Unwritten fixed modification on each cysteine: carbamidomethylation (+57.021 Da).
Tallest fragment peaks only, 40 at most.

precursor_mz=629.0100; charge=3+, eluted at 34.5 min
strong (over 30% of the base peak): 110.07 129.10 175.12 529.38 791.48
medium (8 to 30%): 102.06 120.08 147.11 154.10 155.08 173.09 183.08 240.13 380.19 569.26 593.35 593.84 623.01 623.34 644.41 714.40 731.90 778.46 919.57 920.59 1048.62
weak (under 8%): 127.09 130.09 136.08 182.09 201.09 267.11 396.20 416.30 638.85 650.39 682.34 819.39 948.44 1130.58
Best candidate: EAEKELHEKFDLLKR - 0.99
Monoisotopic mass: 1884.0105 Da; Intensity explained: 61%; Protein: Septin-11 (SEPTIN11, Q9NVA2); Protein's organism: Homo sapiens; Order not shown by the fragments: E1-A2, E5-L6, L13-K14
Labelled peaks:
  791.48 y(6)
  175.12 y(1)
  529.38 y(4)
  110.07 immonium H
  644.41 y(5)
  919.57 y(7)
  173.09 a(2)
  623.34 precursor-NH3³⁺
  1048.62 y(8)
  102.06 a(1)
  183.08 b(2)-H2O
  120.08 immonium F
  623.01 precursor-H2O³⁺
  380.19 int ELH
  593.35 y(9)²⁺
  714.40 y(11)²⁺
  569.26 b(5)-H2O
  778.46 y(12)²⁺
  819.39 b(7)-H2O
  267.11 int HE
  201.09 b(2)
  416.30 y(3)
  682.34 b(6)-H2O
  948.44 b(8)-H2O

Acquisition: The sample derives from Homo sapiens. The sample: material: primary fibroblasts; treatment: untreated control; extract: nuclear protein fraction; method: LC-MS/MS Q Exactive, data-dependent, label-free. The peptides result from digestion with trypsin. For these spectra the fragmentation method was HCD.